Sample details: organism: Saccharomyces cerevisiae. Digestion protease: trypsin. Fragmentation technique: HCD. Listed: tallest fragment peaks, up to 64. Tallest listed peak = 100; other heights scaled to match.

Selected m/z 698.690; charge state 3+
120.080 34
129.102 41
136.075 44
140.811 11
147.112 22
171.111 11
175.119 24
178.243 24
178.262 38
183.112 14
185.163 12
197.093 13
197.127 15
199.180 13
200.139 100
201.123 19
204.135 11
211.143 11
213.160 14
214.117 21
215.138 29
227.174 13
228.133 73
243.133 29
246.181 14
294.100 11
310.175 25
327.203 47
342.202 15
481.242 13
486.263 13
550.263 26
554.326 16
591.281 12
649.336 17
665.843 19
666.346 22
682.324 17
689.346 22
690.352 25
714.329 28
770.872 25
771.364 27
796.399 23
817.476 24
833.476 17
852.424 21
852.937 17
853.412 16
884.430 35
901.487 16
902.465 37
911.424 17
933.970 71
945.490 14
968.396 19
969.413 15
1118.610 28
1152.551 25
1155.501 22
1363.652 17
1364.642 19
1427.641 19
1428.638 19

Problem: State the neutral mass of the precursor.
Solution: Result 2093.048 Da; calc: (m/z − 1.00728) × 3.

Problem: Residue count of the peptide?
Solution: The peptide has 18 residues.

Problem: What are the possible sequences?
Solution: NLVNLIGSKDEDFVDLM(+15.99)R
Certainty: confident, 99%
Other contenders: none in contention

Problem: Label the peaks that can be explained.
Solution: 175.119 -> y1 | 550.263 -> y4 | 649.336 -> y5 | 796.399 -> y6 | 911.424 -> y7 | 1155.501 -> y9 | 1427.641 -> y12 | 714.329 -> y12^2 | 770.872 -> y13^2 | 884.430 -> y15^2 | 933.970 -> y16^2 | 228.133 -> b2 | 327.203 -> b3 | 554.326 -> b5 | 486.263 -> y4-64 | 1363.652 -> y12-64 | 682.324 -> y12-64^2 | 310.175 -> b3-17 | 200.139 -> a2 | 120.080 -> F immonium | 1428.638 -> y12+i